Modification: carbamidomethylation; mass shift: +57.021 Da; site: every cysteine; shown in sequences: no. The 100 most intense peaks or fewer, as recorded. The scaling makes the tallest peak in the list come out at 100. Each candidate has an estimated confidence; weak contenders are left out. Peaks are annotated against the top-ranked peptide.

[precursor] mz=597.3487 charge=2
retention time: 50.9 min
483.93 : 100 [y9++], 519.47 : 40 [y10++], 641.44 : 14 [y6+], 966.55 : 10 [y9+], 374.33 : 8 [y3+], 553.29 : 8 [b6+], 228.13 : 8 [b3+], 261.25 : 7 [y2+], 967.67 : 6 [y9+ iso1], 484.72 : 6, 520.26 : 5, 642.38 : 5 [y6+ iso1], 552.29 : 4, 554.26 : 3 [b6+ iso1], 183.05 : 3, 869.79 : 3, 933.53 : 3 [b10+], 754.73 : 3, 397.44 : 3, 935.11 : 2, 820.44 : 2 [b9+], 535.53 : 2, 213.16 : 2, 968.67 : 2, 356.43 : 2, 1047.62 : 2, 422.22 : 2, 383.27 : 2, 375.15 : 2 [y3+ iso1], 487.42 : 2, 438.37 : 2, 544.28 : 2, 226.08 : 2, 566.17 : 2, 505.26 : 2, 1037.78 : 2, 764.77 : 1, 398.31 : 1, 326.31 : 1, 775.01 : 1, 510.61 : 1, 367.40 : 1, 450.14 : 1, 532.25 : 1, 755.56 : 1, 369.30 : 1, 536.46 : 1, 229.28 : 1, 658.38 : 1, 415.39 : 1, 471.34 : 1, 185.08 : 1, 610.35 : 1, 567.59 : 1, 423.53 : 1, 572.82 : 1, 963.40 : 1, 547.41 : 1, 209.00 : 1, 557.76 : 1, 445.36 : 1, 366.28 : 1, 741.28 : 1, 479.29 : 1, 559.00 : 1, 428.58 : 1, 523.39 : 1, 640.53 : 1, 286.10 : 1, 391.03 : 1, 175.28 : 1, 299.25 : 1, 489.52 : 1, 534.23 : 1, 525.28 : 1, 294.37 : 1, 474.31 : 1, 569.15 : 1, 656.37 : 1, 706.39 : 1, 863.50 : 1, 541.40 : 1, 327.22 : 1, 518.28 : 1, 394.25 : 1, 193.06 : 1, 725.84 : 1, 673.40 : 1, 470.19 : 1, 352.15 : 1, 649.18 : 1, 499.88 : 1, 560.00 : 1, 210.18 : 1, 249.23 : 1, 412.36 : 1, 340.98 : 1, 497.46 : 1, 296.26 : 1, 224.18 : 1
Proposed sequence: GVAPDIGPIINK (confidence 0.99)
Modifications: none; Calculated monoisotopic mass: 1192.6816 Da; Precursor error: +1.1 ppm; Bonds covered: 5 of 11; Protein match: Sperm acrosome associated 4 (SPACA4, D5K890); Peptide ends: one end was not made by the enzyme; Order not fixed by the main ion series: G1-V2, P4-I6, G7-I9, N11-K12

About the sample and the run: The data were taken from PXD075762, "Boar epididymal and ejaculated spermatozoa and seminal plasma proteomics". Sample organism: Sus scrofa domesticus. Sample conditions: strain: Pietrain; material: epididymal spermatozoa; health: mature fertile; fraction: gel band 19; extract: SDS extraction, SDS-PAGE in-gel tryptic digest. Proteins were subjected to digestion with trypsin. The spectra come from LTQ Orbitrap Velos, and fragmentation was by CID. The fragment scans are low resolution (about ±0.5 m/z).